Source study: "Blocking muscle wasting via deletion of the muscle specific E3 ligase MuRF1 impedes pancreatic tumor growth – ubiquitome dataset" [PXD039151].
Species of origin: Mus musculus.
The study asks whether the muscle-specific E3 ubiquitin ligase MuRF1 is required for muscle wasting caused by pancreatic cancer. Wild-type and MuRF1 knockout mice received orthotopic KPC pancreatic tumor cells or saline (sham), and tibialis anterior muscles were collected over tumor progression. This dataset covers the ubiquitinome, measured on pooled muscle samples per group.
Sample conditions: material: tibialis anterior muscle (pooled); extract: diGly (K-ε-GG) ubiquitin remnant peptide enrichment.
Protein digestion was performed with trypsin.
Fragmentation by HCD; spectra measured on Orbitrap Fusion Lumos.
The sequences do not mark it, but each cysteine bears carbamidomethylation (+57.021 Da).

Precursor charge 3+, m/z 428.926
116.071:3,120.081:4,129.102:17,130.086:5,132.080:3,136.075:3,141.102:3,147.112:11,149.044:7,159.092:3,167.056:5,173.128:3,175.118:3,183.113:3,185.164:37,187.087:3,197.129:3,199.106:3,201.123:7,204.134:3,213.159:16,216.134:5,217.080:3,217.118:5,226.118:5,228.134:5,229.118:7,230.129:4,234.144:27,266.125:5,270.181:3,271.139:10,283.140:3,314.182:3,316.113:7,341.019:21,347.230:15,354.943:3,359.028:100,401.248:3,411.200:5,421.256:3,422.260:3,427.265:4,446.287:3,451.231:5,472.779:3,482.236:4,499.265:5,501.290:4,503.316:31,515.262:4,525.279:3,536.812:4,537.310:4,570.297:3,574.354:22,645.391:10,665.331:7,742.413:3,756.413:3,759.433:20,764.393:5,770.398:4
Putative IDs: {"VLAK[GG]NAAGVISK": 0.99}
Chemical formula: C56H101N17O17
Theoretical neutral mass: 1283.7561 Da
Bond coverage: 9 of 11
Organism: Mus musculus
Order taken from the database: V1-L2, G8-V9
Annotation: y1-H2O+ 129.102, y1-NH3+ 130.086, y1+ 147.112, int. IS-CO 173.128, int. IS-H2O 183.113, a2+ 185.164, int. IS 201.123, b2+ 213.159, y2-H2O+ 216.134, y2-NH3+ 217.118, int. AGV 228.134, y2+ 234.144, int. GVI 270.181, int. AK[GG] 314.182, y3+ 347.230, int. LAK[GG] 427.265, y9++ 501.290, y5+ 503.316, y10++ 536.812, y10++ M+1 537.310, y6+ 574.354, y7+ 645.391, y8-NH3+ 742.413, y8+ 759.433